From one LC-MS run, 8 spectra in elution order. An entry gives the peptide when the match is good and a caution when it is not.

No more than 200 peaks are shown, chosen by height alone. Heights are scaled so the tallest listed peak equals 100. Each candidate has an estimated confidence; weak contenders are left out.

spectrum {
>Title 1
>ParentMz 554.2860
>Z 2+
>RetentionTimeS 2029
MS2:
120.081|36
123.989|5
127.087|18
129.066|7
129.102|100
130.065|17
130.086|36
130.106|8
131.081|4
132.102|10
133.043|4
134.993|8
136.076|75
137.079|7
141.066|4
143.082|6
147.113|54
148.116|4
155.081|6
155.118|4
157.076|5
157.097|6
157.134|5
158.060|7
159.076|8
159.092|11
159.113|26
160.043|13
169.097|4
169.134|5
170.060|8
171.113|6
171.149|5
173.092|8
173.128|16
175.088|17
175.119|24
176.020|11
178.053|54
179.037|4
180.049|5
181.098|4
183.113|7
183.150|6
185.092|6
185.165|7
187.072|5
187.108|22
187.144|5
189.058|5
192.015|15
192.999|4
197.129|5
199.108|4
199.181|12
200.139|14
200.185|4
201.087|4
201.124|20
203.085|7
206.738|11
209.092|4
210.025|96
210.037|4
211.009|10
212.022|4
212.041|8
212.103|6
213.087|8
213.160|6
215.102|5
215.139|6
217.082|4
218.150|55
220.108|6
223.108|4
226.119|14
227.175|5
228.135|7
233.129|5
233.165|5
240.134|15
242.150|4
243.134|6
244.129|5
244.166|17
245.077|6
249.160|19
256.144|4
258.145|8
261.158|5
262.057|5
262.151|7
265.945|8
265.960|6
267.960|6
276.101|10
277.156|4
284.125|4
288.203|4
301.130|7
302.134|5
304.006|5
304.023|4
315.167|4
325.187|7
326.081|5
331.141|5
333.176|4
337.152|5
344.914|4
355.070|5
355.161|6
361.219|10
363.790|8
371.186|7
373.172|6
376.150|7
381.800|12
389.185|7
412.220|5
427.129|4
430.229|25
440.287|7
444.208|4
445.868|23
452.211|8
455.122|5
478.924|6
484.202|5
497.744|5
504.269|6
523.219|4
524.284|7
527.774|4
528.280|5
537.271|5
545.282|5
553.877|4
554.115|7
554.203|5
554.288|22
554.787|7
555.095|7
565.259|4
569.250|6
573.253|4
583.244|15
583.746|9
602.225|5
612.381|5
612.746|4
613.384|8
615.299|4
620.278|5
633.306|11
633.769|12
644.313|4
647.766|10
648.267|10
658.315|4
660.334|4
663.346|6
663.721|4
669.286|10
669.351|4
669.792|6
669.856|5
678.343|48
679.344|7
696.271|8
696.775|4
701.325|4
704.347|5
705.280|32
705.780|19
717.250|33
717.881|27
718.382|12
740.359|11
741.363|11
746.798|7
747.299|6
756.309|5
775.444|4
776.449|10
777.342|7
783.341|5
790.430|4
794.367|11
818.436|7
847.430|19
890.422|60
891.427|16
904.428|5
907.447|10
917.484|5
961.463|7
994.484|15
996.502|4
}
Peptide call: LSLNIDPDAK plus a sodium ion in place of a proton (+21.982 Da), site not determined
Conf.: probable
Protein's organism: Homo sapiens
Neutral mass: 1106.557 Da
Assignments:
129.102  y1-H2O
130.086  y1-NH3
130.106  y1-H2O M+1
147.113  y1
148.116  y1 M+1
173.128  a2
183.113  b2-H2O
200.139  y2-H2O
201.124  b2
218.150  y2
284.125  y5^2+
337.152  y3-H2O
355.161  y3
452.211  y4
497.744  y9^2+
545.282  prec-H2O^2+
554.288  prec^2+
554.787  prec^2+ M+1
777.342  y7-NH3
794.367  y7
890.422  b8
891.427  b8 M+1
907.447  y8
961.463  b9
994.484  y9

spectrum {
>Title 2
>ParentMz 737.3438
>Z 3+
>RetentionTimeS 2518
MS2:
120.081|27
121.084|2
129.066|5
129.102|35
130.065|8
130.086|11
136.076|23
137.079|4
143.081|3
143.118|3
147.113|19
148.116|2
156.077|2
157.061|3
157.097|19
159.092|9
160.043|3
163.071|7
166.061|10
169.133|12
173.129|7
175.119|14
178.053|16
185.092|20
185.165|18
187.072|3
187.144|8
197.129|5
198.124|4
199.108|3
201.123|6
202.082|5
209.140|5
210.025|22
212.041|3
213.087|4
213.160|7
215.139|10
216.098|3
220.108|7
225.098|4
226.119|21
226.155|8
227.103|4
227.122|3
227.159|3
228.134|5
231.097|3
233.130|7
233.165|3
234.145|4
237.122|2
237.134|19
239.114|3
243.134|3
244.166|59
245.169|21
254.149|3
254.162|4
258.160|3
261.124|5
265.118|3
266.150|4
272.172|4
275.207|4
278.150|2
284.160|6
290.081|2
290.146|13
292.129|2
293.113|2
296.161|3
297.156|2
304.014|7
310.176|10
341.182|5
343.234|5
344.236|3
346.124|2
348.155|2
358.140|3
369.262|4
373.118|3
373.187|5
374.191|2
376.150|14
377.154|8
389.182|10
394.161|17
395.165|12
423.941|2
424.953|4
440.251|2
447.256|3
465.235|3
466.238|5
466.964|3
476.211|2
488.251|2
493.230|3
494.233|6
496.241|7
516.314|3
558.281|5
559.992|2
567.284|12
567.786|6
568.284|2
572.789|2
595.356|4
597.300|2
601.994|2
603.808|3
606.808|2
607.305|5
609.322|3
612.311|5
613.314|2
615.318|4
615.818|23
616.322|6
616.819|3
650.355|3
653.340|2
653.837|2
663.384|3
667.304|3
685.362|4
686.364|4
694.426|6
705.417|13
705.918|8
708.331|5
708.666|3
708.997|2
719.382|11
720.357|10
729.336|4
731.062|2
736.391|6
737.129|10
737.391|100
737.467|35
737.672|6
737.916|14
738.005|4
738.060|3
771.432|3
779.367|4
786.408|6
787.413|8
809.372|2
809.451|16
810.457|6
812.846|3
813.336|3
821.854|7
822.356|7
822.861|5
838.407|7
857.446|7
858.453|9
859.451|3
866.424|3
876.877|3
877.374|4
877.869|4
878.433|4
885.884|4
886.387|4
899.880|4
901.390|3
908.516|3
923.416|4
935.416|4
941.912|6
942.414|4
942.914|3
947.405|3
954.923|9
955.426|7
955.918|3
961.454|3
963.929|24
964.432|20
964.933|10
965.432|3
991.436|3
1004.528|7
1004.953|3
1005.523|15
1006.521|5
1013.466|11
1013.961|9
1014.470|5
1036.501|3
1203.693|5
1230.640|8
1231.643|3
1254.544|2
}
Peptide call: SPVGVQPILNEHTFC(cam)AGMSK with a potassium ion in place of a proton (+37.956 Da) (unlocalised)
Conf.: uncertain
Neutral mass: 2209.010 Da
Assignments:
120.081  immonium F
121.084  immonium F M+1
129.102  y1-H2O
130.086  y1-NH3
147.113  y1
148.116  y1 M+1
157.097  a2
185.092  b2
234.145  y2
254.149  internal PVG
266.150  b3-H2O
284.160  b3
341.182  b4
348.155  y3-NH3
440.251  b5
476.211  y5-NH3
708.331  y19^3+
708.666  y19^3+ M+1
708.997  y19^3+ M+2
779.367  b14^2+
812.846  y14-H2O^2+
813.336  y14-NH3^2+
821.854  y14^2+
822.356  y14^2+ M+1
822.861  y14^2+ M+2
876.877  y15-H2O^2+
877.374  y15-NH3^2+
877.869  y15-NH3^2+ M+1
885.884  y15^2+
886.387  y15^2+ M+1
901.390  y8
923.416  b17^2+
935.416  y16^2+
954.923  y17-H2O^2+
955.426  y17-H2O^2+ M+1
963.929  y17^2+
964.432  y17^2+ M+1
964.933  y17^2+ M+2
965.432  y17^2+ M+3
1004.953  y18-NH3^2+
1013.466  y18^2+
1013.961  y18^2+ M+1
1014.470  y18^2+ M+2

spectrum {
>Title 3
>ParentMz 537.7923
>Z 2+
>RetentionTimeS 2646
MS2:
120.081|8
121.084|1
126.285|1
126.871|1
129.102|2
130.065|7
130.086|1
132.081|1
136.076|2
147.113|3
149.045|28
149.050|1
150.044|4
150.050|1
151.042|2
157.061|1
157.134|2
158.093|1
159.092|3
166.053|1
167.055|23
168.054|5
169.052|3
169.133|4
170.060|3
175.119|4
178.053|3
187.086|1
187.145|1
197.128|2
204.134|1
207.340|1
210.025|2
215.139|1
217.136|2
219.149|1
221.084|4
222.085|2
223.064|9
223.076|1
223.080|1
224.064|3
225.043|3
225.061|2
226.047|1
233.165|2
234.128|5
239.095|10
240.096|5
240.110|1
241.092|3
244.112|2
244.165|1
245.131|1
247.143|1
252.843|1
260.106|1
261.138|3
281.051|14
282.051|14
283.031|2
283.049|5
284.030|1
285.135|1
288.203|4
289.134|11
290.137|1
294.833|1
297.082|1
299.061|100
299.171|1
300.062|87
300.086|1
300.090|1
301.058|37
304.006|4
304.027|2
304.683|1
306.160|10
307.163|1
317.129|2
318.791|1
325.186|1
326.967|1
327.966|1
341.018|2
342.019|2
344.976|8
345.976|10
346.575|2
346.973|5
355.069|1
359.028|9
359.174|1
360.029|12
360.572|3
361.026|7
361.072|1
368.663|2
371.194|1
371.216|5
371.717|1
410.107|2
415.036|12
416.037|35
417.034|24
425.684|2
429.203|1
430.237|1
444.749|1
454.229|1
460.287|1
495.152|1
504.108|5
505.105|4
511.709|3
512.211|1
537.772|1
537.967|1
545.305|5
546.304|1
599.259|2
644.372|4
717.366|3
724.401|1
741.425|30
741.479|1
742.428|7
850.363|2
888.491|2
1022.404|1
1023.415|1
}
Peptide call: WFPVQELR
Conf.: probable
Monoisotopic mass: 1073.5658 Da
Protein's organism: Homo sapiens
Neutral mass: 1073.570 Da
Order not fixed by the main ion series: Q5-E6
Assignments:
120.081  immonium F
121.084  immonium F M+1
158.093  y1-NH3
159.092  immonium W
175.119  y1
288.203  y2
306.160  a2
307.163  a2 M+1
371.216  y6^2+
371.717  y6^2+ M+1
444.749  y7^2+
545.305  y4
546.304  y4 M+1
644.372  y5
724.401  y6-NH3
741.425  y6
742.428  y6 M+1
888.491  y7

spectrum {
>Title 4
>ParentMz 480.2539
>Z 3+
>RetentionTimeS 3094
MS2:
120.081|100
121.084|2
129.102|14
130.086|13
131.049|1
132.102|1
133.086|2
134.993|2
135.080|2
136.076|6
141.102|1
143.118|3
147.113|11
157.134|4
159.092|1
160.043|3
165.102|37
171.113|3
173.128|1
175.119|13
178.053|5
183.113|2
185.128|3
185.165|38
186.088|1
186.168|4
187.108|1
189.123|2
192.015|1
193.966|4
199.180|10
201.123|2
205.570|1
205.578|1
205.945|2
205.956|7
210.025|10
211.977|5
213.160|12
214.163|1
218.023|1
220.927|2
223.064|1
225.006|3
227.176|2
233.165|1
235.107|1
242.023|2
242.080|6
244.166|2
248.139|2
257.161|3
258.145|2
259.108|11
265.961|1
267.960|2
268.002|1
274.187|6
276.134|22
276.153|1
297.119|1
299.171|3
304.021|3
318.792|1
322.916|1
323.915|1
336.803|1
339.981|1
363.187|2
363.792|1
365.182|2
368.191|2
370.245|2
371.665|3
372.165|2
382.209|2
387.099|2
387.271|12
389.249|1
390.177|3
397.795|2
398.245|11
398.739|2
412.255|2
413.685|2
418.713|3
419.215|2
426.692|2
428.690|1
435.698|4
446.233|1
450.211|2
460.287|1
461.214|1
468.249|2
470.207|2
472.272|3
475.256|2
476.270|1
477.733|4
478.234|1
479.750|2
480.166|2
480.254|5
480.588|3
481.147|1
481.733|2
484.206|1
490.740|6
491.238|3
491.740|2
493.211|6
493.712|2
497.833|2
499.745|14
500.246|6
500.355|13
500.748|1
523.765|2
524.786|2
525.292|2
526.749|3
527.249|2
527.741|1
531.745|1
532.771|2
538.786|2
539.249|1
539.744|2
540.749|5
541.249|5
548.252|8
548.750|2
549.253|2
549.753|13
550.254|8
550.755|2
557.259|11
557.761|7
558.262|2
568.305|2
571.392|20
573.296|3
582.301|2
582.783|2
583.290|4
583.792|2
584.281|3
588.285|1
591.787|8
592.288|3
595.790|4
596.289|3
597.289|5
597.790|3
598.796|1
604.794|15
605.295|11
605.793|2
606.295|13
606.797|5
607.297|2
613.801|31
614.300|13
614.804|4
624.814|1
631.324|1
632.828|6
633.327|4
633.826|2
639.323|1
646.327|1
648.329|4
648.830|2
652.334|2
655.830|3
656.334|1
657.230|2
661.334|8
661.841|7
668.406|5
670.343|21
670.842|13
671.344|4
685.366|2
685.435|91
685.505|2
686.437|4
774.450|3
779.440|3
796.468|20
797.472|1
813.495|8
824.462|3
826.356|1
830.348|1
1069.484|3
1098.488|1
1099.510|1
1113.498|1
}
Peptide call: no confident match
Neutral mass: 1437.740 Da

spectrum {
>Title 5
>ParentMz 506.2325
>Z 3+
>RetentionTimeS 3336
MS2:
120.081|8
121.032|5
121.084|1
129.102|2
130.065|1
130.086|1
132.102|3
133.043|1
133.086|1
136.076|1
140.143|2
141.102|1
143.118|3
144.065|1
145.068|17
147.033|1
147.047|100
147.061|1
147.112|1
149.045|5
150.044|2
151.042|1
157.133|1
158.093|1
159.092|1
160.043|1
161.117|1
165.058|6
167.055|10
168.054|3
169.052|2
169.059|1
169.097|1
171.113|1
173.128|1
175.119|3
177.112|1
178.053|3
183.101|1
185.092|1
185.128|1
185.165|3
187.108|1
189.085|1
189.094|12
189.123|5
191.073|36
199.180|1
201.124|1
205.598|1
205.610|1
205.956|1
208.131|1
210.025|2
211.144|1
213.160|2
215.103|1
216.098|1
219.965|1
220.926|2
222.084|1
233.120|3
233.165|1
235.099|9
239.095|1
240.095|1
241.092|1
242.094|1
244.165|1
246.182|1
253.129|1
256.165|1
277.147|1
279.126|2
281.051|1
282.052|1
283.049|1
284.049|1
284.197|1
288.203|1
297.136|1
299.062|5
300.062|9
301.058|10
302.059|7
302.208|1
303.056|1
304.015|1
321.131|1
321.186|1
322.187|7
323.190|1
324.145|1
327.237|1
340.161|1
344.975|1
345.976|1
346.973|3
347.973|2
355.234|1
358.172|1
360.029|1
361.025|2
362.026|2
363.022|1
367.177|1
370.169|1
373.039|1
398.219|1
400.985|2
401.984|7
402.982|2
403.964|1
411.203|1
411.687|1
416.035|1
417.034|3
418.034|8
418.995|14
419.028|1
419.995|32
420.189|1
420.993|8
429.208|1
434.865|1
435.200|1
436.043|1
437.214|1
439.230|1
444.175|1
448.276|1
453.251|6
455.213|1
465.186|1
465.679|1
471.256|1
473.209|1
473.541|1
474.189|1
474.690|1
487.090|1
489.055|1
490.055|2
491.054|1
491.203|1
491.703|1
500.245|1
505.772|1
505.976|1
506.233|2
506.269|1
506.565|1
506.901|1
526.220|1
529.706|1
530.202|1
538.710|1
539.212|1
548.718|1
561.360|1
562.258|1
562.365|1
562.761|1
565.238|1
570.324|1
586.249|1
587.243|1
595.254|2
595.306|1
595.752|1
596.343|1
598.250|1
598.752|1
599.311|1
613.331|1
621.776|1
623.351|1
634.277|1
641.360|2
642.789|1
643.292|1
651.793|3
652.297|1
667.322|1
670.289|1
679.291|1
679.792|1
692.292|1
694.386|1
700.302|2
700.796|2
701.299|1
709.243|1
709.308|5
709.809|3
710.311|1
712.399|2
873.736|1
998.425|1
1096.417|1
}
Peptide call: no confident match
Neutral mass: 1515.676 Da

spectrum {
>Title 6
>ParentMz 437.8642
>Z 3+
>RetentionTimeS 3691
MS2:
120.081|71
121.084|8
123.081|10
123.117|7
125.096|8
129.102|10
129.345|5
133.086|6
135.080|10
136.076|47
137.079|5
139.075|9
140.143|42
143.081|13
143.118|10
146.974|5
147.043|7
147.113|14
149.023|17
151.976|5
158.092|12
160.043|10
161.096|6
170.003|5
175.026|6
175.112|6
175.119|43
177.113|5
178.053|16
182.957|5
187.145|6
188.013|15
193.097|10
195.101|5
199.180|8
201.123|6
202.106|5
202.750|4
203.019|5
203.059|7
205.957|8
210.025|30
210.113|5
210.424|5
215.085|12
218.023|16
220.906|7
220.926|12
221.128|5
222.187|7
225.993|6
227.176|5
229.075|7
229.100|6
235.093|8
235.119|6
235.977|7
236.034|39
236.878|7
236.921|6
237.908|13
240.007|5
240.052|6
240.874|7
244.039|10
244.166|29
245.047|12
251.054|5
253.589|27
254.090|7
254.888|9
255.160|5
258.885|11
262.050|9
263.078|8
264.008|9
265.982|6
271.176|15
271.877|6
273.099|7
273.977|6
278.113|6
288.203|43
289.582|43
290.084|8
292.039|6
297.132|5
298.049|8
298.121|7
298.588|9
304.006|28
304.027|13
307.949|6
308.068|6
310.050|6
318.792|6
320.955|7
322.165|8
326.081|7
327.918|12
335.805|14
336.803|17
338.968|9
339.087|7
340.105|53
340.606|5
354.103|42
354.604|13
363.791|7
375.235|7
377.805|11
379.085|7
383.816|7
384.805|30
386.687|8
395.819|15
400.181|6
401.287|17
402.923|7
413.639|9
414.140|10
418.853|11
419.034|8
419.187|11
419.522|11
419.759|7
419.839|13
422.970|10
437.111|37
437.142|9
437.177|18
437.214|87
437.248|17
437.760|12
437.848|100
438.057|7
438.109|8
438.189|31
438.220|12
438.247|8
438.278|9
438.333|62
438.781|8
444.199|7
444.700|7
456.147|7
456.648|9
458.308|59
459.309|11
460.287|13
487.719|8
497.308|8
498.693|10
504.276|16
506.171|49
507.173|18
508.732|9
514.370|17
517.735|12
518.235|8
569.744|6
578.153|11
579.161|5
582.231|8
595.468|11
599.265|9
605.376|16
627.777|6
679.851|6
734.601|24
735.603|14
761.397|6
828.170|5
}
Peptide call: GGYFDEFGIIR with a potassium ion in place of a proton (+37.956 Da) (unlocalised)
Conf.: probable
Protein's organism: Homo sapiens
Neutral mass: 1310.571 Da
Assignments:
120.081  immonium F
121.084  immonium F M+1
136.076  immonium Y
137.079  immonium Y M+1
158.092  y1-NH3
175.119  y1
271.176  y2-NH3
278.113  b3
288.203  y2
386.687  y6^2+
401.287  y3
418.853  y10^3+
419.187  y10^3+ M+1
419.522  y10^3+ M+2
444.199  y7^2+
444.700  y7^2+ M+1
458.308  y4
459.309  y4 M+1
508.732  y8-H2O^2+
517.735  y8^2+
518.235  y8^2+ M+1
599.265  y9^2+
605.376  y5
627.777  y10^2+

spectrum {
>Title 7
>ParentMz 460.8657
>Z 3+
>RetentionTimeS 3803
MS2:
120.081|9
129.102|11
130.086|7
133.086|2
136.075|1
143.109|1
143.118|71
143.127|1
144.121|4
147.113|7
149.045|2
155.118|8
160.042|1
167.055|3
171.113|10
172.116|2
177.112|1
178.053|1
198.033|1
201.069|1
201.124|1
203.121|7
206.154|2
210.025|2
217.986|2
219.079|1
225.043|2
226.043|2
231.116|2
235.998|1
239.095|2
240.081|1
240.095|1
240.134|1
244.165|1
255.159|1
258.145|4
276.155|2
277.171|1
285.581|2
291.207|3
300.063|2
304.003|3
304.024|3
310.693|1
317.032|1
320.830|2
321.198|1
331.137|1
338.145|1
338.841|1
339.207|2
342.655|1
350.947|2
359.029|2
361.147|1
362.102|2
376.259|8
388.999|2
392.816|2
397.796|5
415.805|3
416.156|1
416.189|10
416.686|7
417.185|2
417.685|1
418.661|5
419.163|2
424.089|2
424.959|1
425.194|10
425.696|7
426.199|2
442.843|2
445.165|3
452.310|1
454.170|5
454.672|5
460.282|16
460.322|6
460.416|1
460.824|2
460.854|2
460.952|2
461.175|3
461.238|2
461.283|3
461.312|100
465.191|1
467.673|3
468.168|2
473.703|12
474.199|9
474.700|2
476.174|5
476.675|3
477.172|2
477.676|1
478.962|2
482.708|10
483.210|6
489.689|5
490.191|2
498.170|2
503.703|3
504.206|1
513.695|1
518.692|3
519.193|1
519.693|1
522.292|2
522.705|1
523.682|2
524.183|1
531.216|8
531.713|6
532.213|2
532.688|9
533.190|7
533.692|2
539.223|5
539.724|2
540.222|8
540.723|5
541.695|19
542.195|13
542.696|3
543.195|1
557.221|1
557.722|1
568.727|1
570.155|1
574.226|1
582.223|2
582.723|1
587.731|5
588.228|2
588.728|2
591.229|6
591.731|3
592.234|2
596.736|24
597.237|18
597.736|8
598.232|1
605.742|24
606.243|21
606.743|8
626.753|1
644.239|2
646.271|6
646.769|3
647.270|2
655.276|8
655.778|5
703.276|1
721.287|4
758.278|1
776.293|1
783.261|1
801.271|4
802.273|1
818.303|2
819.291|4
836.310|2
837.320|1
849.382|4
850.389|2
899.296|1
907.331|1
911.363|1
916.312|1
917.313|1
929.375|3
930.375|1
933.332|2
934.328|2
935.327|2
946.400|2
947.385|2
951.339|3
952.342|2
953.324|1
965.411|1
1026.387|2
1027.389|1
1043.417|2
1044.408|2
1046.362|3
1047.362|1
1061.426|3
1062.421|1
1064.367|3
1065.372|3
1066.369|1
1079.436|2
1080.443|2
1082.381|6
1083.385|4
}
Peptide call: unassigned
Neutral mass: 1379.575 Da

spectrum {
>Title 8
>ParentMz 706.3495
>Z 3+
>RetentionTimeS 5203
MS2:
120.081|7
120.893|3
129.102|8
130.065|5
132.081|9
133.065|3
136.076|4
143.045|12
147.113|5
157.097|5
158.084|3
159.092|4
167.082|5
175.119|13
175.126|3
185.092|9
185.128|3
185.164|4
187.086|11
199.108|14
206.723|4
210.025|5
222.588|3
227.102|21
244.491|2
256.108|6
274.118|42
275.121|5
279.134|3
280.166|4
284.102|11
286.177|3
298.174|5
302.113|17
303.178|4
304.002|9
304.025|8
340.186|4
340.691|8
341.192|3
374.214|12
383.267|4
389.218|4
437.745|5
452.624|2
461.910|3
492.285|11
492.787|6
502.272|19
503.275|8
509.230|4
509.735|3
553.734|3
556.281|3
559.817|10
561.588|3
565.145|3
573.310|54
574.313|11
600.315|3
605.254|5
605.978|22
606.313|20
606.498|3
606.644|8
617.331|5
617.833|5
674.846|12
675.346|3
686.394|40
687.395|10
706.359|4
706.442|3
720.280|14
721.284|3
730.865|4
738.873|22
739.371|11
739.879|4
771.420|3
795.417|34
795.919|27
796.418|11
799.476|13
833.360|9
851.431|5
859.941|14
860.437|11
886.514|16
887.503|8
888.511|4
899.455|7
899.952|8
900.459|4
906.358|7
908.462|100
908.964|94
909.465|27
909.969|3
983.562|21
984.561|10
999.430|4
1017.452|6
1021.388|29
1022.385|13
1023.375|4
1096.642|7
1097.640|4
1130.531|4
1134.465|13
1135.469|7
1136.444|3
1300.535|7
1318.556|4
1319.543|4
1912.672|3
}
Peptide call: DWPELQDDIPSILAQAQR, carrying a sodium ion in place of a proton (+21.982 Da) at an undetermined site
Conf.: probable
Protein's organism: Homo sapiens
Neutral mass: 2116.027 Da
Assignments:
157.097  internal PS-CO
159.092  immonium W
167.082  internal PS-H2O
175.119  y1
185.092  internal PS
185.128  internal LA
199.108  internal PE-CO
227.102  internal PE
274.118  a2
275.121  a2 M+1
280.166  internal IPS-H2O
284.102  b2-H2O
298.174  internal IPS
302.113  b2
303.178  y2
340.186  internal PEL
374.214  y3
492.285  y9^2+
492.787  y9^2+ M+1
502.272  y4
503.275  y4 M+1
556.281  y5-NH3
573.310  y5
574.313  y5 M+1
605.978  y16^3+
606.313  y16^3+ M+1
606.644  y16^3+ M+2
617.331  y11^2+
617.833  y11^2+ M+1
674.846  y12^2+
675.346  y12^2+ M+1
686.394  y6
687.395  y6 M+1
720.280  internal PELQDD(na)
721.284  internal PELQDD(na) M+1
738.873  y13^2+
739.371  y13^2+ M+1
739.879  y13^2+ M+2
795.417  y14^2+
795.919  y14^2+ M+1
796.418  y14^2+ M+2
799.476  y7
851.431  y15-NH3^2+
859.941  y15^2+
860.437  y15^2+ M+1
886.514  y8
899.455  y16-H2O^2+
899.952  y16-H2O^2+ M+1
900.459  y16-H2O^2+ M+2
908.462  y16^2+
908.964  y16^2+ M+1
909.465  y16^2+ M+2
909.969  y16^2+ M+3
983.562  y9
984.561  y9 M+1
1021.388  b8
1022.385  b8 M+1
1096.642  y10
1097.640  y10 M+1
1134.465  b9
1135.469  b9 M+1
1300.535  b11-H2O
1318.556  b11

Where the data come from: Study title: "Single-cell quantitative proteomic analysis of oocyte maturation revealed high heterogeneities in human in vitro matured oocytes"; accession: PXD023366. The sample comes from Homo sapiens. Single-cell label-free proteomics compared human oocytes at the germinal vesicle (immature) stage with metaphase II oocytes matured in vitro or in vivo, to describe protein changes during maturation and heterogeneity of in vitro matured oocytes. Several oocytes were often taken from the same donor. Recorded for this sample: material: oocyte (single cell); time: metaphase II; treatment: in vitro maturation. For digestion, trypsin was used. Fragmentation was carried out by HCD, with Q Exactive HF as the instrument.